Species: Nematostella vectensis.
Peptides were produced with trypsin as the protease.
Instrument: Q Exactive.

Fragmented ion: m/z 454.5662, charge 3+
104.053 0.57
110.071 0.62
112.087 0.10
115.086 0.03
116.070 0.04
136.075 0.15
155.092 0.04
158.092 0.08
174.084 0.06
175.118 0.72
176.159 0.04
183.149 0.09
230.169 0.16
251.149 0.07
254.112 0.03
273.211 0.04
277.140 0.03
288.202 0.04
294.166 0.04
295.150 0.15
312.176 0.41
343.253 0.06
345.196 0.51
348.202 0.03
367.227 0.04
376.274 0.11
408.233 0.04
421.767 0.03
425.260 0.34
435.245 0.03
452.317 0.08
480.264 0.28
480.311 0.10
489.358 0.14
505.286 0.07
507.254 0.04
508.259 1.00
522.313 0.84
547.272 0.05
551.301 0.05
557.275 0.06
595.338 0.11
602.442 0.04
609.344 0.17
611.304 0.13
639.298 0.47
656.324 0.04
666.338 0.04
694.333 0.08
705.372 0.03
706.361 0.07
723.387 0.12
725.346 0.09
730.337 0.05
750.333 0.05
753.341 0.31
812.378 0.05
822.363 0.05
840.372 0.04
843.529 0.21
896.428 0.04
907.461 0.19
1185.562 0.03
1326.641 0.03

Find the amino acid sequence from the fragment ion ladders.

A neutral mass of 1360.677 Da follows from the precursor at m/z 454.5662 with charge 3+.

Starting from water plus a proton (19.018), the y series reads from the C-terminus:
y1 175.118: +156.100 = R
y2 312.176: +137.058 = H
y3 425.260: +113.084 = L/I
y4 522.313: +97.053 = P
y5 609.344: +87.031 = S
y6 723.387: +114.043 = N
Final y -> MH+: 638.30 = residues not identified by this step

The b ladder begins at 1.007 (a proton) and is read from the N-terminus:
b1 345.196: +344.189 = D with the terminal +229.16
b2 508.259: +163.063 = Y
b3 639.298: +131.039 = M
b4 753.341: +114.043 = N
b5 840.372: +87.031 = S

The sequence assigned to this spectrum is [+229.1629]-DYMNSPLHR, and its computed mass is 1360.676 Da. The mass differences alone cannot distinguish L from I.

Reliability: near certain, 99%
Identified fragments:
Imm-M 104.053
Imm-H 110.071
Imm-R-NH3 112.087
Imm-Y 136.075
y1-NH3 158.092
y1 175.118
cleaved tag 230.169
int(LH) 251.149
y2-H2O 294.166
y2-NH3 295.150
y2 312.176
b1 345.196
int(PLH) 348.202
y3-NH3 408.233
y3 425.260
a2 480.264
y4-NH3 505.286
b2 508.259
y4 522.313
y5 609.344
a3 611.304
b3 639.298
y6-H2O 705.372
y6-NH3 706.361
y6 723.387
a4 725.346
b4 753.341
a5 812.378
b5-H2O 822.363
b5 840.372